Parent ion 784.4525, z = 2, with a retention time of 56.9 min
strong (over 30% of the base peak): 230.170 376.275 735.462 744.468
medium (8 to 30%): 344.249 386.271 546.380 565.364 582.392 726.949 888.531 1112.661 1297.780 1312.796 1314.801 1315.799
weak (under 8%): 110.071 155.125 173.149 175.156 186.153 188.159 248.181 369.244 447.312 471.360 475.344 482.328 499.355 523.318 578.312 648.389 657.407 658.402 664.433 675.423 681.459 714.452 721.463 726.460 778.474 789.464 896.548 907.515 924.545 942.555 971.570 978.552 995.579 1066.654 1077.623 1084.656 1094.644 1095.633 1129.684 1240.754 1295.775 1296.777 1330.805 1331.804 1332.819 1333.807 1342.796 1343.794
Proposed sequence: [TMT6plex]-RLT[Phospho]VNEAVK[TMT6plex] (confidence 99%)
PTMs: a TMT 6/10/11-plex tag on the N-terminus, phosphorylation on T3 and a TMT 6/10/11-plex tag on K9 | Formula: C60[13C]8H121N16[15N]2O21P | Calculated monoisotopic mass: 1566.8900 Da | Precursor mass error: +0.3 ppm | Explained intensity: 50% | Cleavages seen: 8 of 8 | Protein: Plectin (PLEC, Q15149) | Location: 2884-2892 | Taxon: Homo sapiens | Observed mass: 1566.890 Da
Fragment assignments:
ion	m/z
tag ion	230.17
y(1)	376.28
b(1)	386.27
a(2)	471.36
y(2)	475.34
b(2)-NH3	482.33
b(2)	499.36
y(3)	546.38
b(3)-H3PO4	582.39
y(4)-H2O	657.41
y(4)-NH3	658.40
y(4)	675.42
b(4)-H3PO4	681.46
p-H3PO4++	735.46
y(5)	789.46
y(6)	888.53
b(6)-H3PO4	924.55
y(7)-H3PO4	971.57
b(7)-H3PO4	995.58
y(8)-H3PO4	1084.66
b(8)-H3PO4	1094.64

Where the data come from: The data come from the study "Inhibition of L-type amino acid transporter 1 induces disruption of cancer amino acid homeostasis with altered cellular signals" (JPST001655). The sample comes from Homo sapiens. Experimental condition: material: biliary tract cancer cells; strain: KKU-100; time: 15 min; extract: Fe(III)-IMAC phosphopeptide enrichment. For digestion, trypsin was used. Measured on Q Exactive.